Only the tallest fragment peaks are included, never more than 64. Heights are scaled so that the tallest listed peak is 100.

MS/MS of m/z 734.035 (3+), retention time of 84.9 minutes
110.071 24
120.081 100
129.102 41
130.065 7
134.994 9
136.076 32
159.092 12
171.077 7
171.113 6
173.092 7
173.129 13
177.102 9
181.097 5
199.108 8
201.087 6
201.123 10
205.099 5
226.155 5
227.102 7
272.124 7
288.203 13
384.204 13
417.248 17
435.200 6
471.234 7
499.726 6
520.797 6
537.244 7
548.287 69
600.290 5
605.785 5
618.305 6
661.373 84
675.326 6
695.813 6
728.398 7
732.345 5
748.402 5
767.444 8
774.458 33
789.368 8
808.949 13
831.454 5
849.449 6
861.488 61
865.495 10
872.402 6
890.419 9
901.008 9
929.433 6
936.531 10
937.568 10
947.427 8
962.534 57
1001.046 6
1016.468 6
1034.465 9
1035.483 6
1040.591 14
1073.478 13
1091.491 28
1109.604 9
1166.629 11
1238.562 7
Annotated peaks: 288.203 = y2; 417.248 = y3; 548.287 = y4; 661.373 = y5; 774.458 = y6; 861.488 = y7; 962.534 = y8; 1109.604 = y9; 1166.629 = y10; 384.204 = b3; 471.234 = b4; 618.305 = b5; 675.326 = b6; 732.345 = b7; 789.368 = b8; 890.419 = b9; 947.427 = b10; 1034.465 = b11; 1091.491 = b12; 1238.562 = b13; 600.290 = b5-H2O; 872.402 = b9-H2O; 929.433 = b10-H2O; 1016.468 = b11-H2O; 1073.478 = b12-H2O; 537.244 = b12-H2O++; 173.129 = internal SL-CO; 177.102 = internal FG-CO; 201.123 = internal SL; 205.099 = internal FG; 110.071 = immonium H; 120.081 = immonium F
Peptide matches:
* VFHSFGGGTGSGFTSLLMERL, almost certain
Bond coverage: 17 of 20
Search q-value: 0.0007
Precursor neutral mass: 2199.083 Da
Order not fixed by the main ion series: V1-H3, R20-L21

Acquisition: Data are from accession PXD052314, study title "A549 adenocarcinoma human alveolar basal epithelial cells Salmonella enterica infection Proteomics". The study covers Escherichia coli and Homo sapiens. Sample details: strain: A549; material: cells. The peptides were analyzed without enzymatic digestion. Fragmentation: HCD; instrument: Orbitrap Exploris 480.